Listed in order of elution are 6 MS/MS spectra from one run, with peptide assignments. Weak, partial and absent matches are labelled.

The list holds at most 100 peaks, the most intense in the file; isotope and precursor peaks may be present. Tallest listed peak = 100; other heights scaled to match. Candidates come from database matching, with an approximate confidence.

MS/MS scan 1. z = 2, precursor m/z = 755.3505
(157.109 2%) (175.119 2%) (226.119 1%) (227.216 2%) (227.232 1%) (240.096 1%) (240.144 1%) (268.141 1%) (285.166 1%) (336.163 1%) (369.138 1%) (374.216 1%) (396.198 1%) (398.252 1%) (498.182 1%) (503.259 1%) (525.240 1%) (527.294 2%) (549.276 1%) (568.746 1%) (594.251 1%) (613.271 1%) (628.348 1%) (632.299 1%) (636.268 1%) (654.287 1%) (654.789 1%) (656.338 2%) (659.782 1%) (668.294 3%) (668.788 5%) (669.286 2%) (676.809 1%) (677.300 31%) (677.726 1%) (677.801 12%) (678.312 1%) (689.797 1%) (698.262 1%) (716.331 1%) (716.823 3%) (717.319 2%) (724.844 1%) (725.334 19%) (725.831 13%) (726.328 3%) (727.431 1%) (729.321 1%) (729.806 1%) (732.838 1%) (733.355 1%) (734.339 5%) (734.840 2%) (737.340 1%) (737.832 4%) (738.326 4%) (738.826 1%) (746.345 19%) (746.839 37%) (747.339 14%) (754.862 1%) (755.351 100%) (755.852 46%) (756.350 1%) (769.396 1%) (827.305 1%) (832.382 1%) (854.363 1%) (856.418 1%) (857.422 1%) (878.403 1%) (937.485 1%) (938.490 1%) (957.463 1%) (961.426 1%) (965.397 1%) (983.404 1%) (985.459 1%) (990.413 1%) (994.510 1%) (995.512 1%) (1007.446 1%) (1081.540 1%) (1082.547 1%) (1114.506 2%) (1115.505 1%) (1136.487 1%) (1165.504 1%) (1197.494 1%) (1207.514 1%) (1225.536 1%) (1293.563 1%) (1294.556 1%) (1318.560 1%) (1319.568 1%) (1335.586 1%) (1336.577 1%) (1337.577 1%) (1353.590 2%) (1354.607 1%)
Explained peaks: 157.109 y1-H2O; 175.119 y1; 268.141 b2-NH3; 285.166 b2; 374.216 y3; 398.252 b3; 525.240 y4; 527.294 b4; 568.746 b9^2+; 613.271 y10^2+; 636.268 y5-H2O; 654.287 y5; 656.338 b5; 659.782 b11-NH3^2+; 668.294 b11^2+; 668.788 y11-NH3^2+; 669.286 y11-NH3^2+ 13C; 677.300 y11^2+; 677.801 y11^2+ 13C; 746.345 precursor-H2O^2+; 746.839 precursor-NH3^2+; 747.339 precursor-NH3^2+ 13C; 755.351 precursor^2+; 755.852 precursor^2+ 13C; 756.350 precursor^2+ 13C2; 854.363 y7; 856.418 b7; 857.422 b7 13C; 957.463 a8; 965.397 y8-H2O; 983.404 y8; 985.459 b8; 1136.487 b9; 1207.514 b10; 1225.536 y10; 1318.560 b11-NH3; 1319.568 b11-NH3 13C; 1335.586 b11; 1353.590 y11
Suggested sequence: RQLEEAEEEAQR + a sodium ion in place of a proton (+21.982 Da) (site open)
Assignment confidence: 90%

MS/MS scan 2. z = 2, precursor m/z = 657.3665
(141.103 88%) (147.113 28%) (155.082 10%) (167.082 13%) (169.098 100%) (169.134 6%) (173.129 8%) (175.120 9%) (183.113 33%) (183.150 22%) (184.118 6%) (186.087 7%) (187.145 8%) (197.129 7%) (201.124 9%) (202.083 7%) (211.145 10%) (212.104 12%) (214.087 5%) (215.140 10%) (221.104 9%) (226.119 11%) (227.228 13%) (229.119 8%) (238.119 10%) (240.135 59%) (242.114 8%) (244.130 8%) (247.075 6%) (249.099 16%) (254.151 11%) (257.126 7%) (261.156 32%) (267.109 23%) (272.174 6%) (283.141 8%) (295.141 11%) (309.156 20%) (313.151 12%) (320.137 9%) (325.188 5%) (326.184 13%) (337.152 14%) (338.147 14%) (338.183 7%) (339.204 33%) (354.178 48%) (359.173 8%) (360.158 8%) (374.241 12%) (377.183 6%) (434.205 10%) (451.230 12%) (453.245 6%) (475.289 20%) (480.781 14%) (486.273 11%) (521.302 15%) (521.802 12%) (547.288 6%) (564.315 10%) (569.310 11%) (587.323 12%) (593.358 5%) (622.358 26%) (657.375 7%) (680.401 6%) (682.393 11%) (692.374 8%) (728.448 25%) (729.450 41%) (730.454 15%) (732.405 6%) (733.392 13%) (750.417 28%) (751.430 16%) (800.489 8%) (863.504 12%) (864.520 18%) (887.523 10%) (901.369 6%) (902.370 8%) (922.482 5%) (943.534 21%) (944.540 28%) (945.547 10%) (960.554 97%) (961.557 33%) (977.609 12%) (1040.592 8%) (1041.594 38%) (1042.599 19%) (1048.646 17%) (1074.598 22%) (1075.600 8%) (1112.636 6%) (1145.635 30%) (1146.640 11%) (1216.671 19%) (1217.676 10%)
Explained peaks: 141.103 a2; 147.113 y1; 169.098 b2; 183.150 int PI-CO; 186.087 int AN; 187.145 int TL-CO; 197.129 int TL-H2O; 211.145 int PI; 212.104 int NP; 215.140 int TL; 240.135 b3; 244.130 y2-NH3; 257.126 int AAN; 261.156 y2; 283.141 int ANP; 325.188 int NPI; 326.184 a4; 337.152 b4-NH3; 339.204 int PIQ; 354.178 b4; 359.173 int QFT-H2O; 374.241 y3; 377.183 int QFT; 434.205 b5-NH3; 451.230 b5; 453.245 int NPIQ; 475.289 y4; 480.781 y8^2+; 486.273 int PIQF; 547.288 b6-NH3; 564.315 b6; 587.323 int PIQFT; 622.358 y5; 692.374 b7; 732.405 y6-H2O; 733.392 y6-NH3; 750.417 y6; 863.504 y7; 922.482 b9-H2O; 943.534 y8-NH3; 960.554 y8; 961.557 y8 13C; 1074.598 y9; 1075.600 y9 13C; 1145.635 y10; 1146.640 y10 13C; 1216.671 y11; 1217.676 y11 13C
Suggested sequence: PAANPIQFTLNK
Assignment confidence: 99%

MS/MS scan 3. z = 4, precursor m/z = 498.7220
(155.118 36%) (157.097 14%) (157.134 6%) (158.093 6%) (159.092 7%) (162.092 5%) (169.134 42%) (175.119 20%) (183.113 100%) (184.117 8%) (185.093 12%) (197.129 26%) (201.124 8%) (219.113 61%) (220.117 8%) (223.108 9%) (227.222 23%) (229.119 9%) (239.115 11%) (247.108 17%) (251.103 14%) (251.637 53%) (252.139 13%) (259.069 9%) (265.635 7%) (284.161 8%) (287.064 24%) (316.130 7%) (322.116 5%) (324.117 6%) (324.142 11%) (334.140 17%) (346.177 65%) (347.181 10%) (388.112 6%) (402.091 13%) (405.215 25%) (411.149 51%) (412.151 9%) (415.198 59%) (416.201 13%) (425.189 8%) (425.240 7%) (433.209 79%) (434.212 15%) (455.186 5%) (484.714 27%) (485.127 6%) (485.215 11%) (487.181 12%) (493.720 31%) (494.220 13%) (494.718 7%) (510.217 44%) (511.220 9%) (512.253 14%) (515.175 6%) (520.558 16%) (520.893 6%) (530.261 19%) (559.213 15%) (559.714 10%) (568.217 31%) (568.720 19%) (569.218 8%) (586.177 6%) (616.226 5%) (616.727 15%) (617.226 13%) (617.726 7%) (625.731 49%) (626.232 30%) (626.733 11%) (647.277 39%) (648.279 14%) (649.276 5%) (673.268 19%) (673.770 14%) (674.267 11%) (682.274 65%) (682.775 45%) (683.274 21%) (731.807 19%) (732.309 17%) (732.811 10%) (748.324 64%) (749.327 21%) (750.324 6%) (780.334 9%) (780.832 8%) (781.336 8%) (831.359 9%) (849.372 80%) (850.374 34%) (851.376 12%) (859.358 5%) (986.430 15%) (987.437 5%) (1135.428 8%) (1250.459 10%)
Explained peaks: 155.118 a2; 157.097 int SP-CO; 158.093 y1-NH3; 169.134 int PV-CO; 175.119 y1; 183.113 b2; 184.117 b2 13C; 185.093 int SP; 197.129 int PV; 201.124 int LD-CO; 223.108 int YS-CO; 229.119 int LD; 239.115 int HT; 251.103 int YS; 259.069 int C[+45.9877]H-CO; 284.161 int SPV; 287.064 int C[+45.9877]H; 324.117 y2; 324.142 y5^2+; 346.177 b3; 347.181 b3 13C; 388.112 int C[+45.9877]HT; 402.091 int DC[+45.9877]H; 405.215 a4; 411.149 y3; 412.151 y3 13C; 415.198 b4-H2O; 416.201 b4-H2O 13C; 425.189 y7^2+; 425.240 int PVLD; 433.209 b4; 434.212 b4 13C; 455.186 y11^3+; 484.714 y8-H2O^2+; 485.215 y8-H2O^2+ 13C; 493.720 y8^2+; 494.220 y8^2+ 13C; 494.718 y8^2+ 13C2; 510.217 y4; 511.220 y4 13C; 512.253 b5-H2O; 515.175 int LDC[+45.9877]H; 520.558 y13^3+; 520.893 y13^3+ 13C; 530.261 b5; 559.213 y9-H2O^2+; 559.714 y9-H2O^2+ 13C; 568.217 y9^2+; 568.720 y9^2+ 13C; 569.218 y9^2+ 13C2; 616.727 y10-H2O^2+; 617.226 y10-H2O^2+ 13C; 617.726 y10-H2O^2+ 13C2; 625.731 y10^2+; 626.232 y10^2+ 13C; 626.733 y10^2+ 13C2; 647.277 y5; 648.279 y5 13C; 649.276 y5 13C2; 673.268 y11-H2O^2+; 673.770 y11-H2O^2+ 13C; 674.267 y11-H2O^2+ 13C2; 682.274 y11^2+; 682.775 y11^2+ 13C; 683.274 y11^2+ 13C2; 731.807 y12^2+; 732.309 y12^2+ 13C; 732.811 y12^2+ 13C2; 748.324 y6; 749.327 y6 13C; 750.324 y6 13C2; 780.334 y13^2+; 780.832 y13^2+ 13C; 781.336 y13^2+ 13C2; 831.359 y7-H2O; 849.372 y7; 850.374 y7 13C; 851.376 y7 13C2; 986.430 y8; 987.437 y8 13C; 1135.428 y9; 1250.459 y10
Suggested sequence: [+26.0157]-VGYSPVLDC[+45.9877]HTTHVSC[+45.9877]R
Assignment confidence: 40%

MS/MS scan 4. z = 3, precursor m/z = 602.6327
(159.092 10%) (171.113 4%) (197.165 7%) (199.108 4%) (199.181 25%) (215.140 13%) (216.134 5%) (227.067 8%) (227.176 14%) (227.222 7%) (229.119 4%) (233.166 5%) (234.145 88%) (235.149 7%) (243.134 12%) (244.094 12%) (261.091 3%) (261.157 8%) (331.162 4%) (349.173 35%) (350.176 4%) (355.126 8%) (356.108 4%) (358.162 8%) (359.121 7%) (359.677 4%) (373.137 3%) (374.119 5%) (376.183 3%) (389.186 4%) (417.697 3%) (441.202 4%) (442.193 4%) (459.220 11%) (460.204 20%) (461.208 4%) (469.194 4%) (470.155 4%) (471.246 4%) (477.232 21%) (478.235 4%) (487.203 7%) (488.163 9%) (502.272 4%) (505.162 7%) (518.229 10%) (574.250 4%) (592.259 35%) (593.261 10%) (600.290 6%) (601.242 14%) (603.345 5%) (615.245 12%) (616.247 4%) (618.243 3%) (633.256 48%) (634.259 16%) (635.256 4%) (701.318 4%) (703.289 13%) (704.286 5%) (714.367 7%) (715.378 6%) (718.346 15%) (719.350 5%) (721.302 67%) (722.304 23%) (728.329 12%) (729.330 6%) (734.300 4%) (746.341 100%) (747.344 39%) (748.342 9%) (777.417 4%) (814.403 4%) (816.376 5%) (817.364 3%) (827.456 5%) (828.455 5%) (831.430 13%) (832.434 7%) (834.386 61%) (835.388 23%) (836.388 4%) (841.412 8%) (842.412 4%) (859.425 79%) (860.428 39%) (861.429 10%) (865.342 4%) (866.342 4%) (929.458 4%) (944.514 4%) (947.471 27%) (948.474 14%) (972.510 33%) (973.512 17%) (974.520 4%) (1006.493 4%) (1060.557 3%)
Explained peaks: 199.181 int IL-CO; 215.140 int LE-CO; 216.134 y2-H2O; 227.176 int IL; 229.119 int DI; 234.145 y2; 235.149 y2 13C; 243.134 int LE; 244.094 int DQ; 261.091 int ME; 331.162 y3-H2O; 349.173 y3; 350.176 y3 13C; 355.126 int EDQ-H2O; 356.108 int EED-H2O; 358.162 int EDI; 359.121 int DQN[Deamidated]; 373.137 int EDQ; 374.119 int EED; 389.186 b3; 417.697 y7^2+; 459.220 y4-H2O; 460.204 y4-NH3; 461.208 y4-NH3 13C; 471.246 int EDIL; 477.232 y4; 478.235 y4 13C; 487.203 int EEDI; 488.163 int EDQN[Deamidated]; 505.162 int MEED; 518.229 b4; 574.250 y5-H2O; 592.259 y5; 593.261 y5 13C; 615.245 b5-H2O; 616.247 b5-H2O 13C; 633.256 b5; 634.259 b5 13C; 703.289 y6-H2O; 704.286 y6-H2O 13C; 718.346 a6; 719.350 a6 13C; 721.302 y6; 722.304 y6 13C; 728.329 b6-H2O; 729.330 b6-H2O 13C; 746.341 b6; 747.344 b6 13C; 748.342 b6 13C2; 816.376 y7-H2O; 817.364 y7-NH3; 831.430 a7; 832.434 a7 13C; 834.386 y7; 835.388 y7 13C; 836.388 y7 13C2; 841.412 b7-H2O; 842.412 b7-H2O 13C; 859.425 b7; 860.428 b7 13C; 861.429 b7 13C2; 929.458 y8-H2O; 944.514 a8; 947.471 y8; 948.474 y8 13C; 972.510 b8; 973.512 b8 13C; 974.520 b8 13C2; 1060.557 y9
Suggested sequence: KMEEDILLLEDQN[Deamidated]SK
Assignment confidence: 99%

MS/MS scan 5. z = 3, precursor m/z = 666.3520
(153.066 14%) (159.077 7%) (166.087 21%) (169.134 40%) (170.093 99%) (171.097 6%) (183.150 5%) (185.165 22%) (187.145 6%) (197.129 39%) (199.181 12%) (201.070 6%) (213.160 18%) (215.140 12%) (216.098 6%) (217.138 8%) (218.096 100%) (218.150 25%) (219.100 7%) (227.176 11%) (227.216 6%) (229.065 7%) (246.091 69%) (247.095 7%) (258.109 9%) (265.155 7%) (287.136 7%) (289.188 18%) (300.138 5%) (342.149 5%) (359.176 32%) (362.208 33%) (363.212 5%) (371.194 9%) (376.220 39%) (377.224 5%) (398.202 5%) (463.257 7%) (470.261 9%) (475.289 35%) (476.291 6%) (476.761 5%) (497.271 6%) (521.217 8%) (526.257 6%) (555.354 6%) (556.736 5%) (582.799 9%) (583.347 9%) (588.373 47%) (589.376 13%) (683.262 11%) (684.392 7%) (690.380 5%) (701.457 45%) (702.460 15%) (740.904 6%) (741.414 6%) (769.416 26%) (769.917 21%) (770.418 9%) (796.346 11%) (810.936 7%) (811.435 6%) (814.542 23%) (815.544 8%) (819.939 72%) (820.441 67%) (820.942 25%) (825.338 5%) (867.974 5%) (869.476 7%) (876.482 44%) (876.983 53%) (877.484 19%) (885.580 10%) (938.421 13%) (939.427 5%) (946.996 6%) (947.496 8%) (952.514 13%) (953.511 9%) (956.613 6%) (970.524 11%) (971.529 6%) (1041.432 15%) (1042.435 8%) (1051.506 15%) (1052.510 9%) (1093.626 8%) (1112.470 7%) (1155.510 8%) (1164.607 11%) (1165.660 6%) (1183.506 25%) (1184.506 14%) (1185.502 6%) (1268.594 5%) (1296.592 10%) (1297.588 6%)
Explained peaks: 159.077 int TG; 185.165 int IV-CO; 187.145 int IT-CO; 197.129 int IT-H2O; 199.181 int LL-CO; 213.160 int IV; 215.140 int IT; 216.098 int SQ; 218.096 a2; 218.150 y2; 219.100 a2 13C; 227.176 int LL; 229.065 b2-NH3; 246.091 b2; 247.095 b2 13C; 287.136 int SQA; 289.188 y3; 342.149 b3-NH3; 359.176 b3; 376.220 y4; 377.224 y4 13C; 475.289 y5; 476.291 y5 13C; 588.373 y6; 589.376 y6 13C; 690.380 y14^2+; 701.457 y7; 702.460 y7 13C; 740.904 y15^2+; 769.416 y16^2+; 769.917 y16^2+ 13C; 770.418 y16^2+ 13C2; 810.936 y17-H2O^2+; 811.435 y17-H2O^2+ 13C; 814.542 y8; 815.544 y8 13C; 819.939 y17^2+; 820.441 y17^2+ 13C; 820.942 y17^2+ 13C2; 867.974 y18-NH3^2+; 876.482 y18^2+; 876.983 y18^2+ 13C; 877.484 y18^2+ 13C2; 885.580 y9; 956.613 y10; 1041.432 b10; 1042.435 b10 13C; 1093.626 y11; 1112.470 b11; 1155.510 a12; 1183.506 b12; 1184.506 b12 13C; 1185.502 b12 13C2; 1268.594 a13; 1296.592 b13; 1297.588 b13 13C
Suggested sequence: NMITGTSQADAALLIVSAAK and a sodium ion in place of a proton (+21.982 Da), position not fixed by the fragments
Assignment confidence: 90%

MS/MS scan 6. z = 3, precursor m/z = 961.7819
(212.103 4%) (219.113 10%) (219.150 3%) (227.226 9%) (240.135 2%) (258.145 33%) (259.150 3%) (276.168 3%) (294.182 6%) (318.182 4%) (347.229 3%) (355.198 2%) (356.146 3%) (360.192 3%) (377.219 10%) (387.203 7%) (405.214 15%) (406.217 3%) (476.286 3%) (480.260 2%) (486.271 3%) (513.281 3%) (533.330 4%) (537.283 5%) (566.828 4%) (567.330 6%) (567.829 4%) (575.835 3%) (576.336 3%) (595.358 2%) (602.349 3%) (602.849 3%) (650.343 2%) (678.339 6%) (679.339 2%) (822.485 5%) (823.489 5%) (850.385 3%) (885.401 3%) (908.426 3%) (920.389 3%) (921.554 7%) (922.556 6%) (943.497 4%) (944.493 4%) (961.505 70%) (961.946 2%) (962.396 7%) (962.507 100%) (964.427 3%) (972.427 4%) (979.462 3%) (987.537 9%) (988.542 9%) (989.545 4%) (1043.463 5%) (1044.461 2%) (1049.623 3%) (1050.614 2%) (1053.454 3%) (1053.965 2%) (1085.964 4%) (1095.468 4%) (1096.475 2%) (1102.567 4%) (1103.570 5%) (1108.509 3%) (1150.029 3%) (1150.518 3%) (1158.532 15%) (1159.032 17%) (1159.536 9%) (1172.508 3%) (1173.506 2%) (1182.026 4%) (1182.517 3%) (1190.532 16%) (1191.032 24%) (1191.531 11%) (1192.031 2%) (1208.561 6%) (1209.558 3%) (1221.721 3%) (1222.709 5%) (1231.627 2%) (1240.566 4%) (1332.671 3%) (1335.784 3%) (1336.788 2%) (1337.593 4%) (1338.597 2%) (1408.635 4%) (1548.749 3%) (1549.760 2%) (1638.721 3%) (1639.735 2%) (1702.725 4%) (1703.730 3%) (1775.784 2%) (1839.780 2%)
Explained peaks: 240.135 b3-H2O; 258.145 b3; 259.150 b3 13C; 294.182 y2; 318.182 int VAF; 355.198 int PISG; 377.219 a4; 387.203 b4-H2O; 405.214 b4; 406.217 b4 13C; 480.260 y3; 486.271 b5-H2O; 537.283 y4; 678.339 int PISGWH; 679.339 int PISGWH 13C; 885.401 y7; 908.426 y8-CH4SO; 920.389 y16^2+; 972.427 y8; 979.462 y9-CH4SO; 1043.463 y9; 1044.461 y9 13C; 1108.509 y10-CH4SO; 1158.532 y21-CH4SO^2+; 1159.032 y21-CH4SO^2+ 13C; 1159.536 y21-CH4SO^2+ 13C2; 1172.508 y10; 1173.506 y10 13C; 1182.026 y21-NH3^2+; 1182.517 y21-NH3^2+ 13C; 1190.532 y21^2+; 1191.032 y21^2+ 13C; 1191.531 y21^2+ 13C2; 1192.031 y21^2+ 13C3; 1638.721 y15-CH4SO; 1639.735 y15-CH4SO 13C; 1702.725 y15; 1703.730 y15 13C; 1775.784 y16-CH4SO; 1839.780 y16
Suggested sequence: SVAFVPISGWHGDNMLEASSNM[Oxidation]GWFK
Assignment confidence: 99%

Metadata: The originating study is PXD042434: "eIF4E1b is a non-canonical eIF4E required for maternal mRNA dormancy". Origin (species): Danio rerio. Digestion: trypsin. Fragmentation type: HCD.